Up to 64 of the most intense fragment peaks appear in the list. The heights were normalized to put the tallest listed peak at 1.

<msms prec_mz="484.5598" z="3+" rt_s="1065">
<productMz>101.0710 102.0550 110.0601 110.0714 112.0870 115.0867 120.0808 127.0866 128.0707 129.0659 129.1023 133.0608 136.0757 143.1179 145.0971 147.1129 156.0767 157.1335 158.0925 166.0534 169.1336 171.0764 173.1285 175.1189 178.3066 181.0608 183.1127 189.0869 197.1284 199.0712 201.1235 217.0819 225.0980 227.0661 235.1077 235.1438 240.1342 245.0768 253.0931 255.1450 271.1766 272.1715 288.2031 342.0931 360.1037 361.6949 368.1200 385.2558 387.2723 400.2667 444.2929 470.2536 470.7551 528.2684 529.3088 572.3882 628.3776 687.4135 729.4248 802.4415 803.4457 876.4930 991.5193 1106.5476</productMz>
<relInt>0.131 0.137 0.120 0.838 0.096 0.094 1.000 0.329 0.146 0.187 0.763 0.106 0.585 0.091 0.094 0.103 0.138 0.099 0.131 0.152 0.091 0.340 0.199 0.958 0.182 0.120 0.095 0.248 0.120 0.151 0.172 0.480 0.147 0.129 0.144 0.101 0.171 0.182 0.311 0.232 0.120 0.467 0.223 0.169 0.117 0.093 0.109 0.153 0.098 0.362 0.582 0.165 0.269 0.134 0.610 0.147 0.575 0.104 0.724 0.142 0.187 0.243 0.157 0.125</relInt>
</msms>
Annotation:
* 175.1189 = y1
* 272.1715 = y2
* 400.2667 = y3
* 529.3088 = y4
* 628.3776 = y5
* 729.4248 = y6
* 876.4930 = y7
* 991.5193 = y8
* 1106.5476 = y9
* 217.0819 = b2
* 158.0925 = y1-NH3
* 255.1450 = y2-NH3
* 199.0712 = b2-H2O
* 189.0869 = a2
* 173.1285 = int TV-CO
* 183.1127 = int TV-H2O
* 201.1235 = int TV
* 227.0661 = int DE-H2O
* 245.0768 = int DE
* 342.0931 = int DED-H2O
* 360.1037 = int DED
* 102.0550 = E immonium
* 112.0870 = R-NH3 immonium
* 120.0808 = F immonium
Match: TDEDDFTVEKPR (confidence 99%)
Mods: none
Formula: C61H94N16O25
Monoisotopic mass: 1450.6576 Da
Matched intensity: 49%
Protein's organism: Scylla paramamosain
Neutral mass: 1450.658 Da
Specificity: one end was not made by the enzyme
Order not shown by the fragments: T1-D2

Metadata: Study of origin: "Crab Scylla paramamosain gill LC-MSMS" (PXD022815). The sample comes from Scylla paramamosain. The protease here was trypsin. Mass spectrometer: Orbitrap Fusion Lumos. Fragmentation method: HCD.